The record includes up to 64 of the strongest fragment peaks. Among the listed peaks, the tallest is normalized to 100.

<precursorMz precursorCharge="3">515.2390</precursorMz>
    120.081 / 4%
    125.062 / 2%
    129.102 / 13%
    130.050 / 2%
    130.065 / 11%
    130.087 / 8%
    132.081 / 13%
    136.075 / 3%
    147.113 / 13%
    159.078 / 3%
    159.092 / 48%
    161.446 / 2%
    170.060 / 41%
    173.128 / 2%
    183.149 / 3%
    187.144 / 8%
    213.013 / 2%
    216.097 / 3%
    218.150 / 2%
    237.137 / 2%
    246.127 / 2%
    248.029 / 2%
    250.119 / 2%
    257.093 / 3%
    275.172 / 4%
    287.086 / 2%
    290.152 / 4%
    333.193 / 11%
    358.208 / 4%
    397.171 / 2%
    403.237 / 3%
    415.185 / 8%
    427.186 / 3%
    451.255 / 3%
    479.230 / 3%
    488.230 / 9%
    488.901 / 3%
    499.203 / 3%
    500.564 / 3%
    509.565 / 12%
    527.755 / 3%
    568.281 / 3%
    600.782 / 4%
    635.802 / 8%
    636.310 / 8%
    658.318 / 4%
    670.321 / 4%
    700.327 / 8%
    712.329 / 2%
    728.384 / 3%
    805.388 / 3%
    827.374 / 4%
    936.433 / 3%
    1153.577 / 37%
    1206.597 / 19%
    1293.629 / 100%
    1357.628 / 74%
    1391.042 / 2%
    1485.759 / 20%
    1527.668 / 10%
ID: WSALRDDFM[+15.9949]MGAK
Match probability: 50%
Other possibilities: WSALRDDFMM[+15.9949]GAK - 50%
Annotated peaks (top candidate): imm(F) 120.081, y1-H2O 129.102, y1-NH3 130.087, y1 147.113, imm(W) 159.092, y2 218.150, a2 246.127, y3 275.172, precursor-NH3+++ 509.565, y11++ 635.802, y11++ M+1 636.310, y12-H2O++ 670.321, y6 700.327, b7-NH3 827.374, y11-CH4SO 1206.597, y12-CH4SO 1293.629, y12 1357.628

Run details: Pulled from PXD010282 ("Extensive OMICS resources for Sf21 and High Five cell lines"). Organisms in this study: Spodoptera frugiperda and Trichoplusia ni. Sample details: strain: High Five; material: cells; extract: tryptic peptides, high pH reversed-phase prefractionated; method: MaxQuant Andromeda peak list, HCD FTMS. The protease used was trypsin. Peaks come from MaxQuant's processed lists, in which most multiply charged fragments are given as 1+.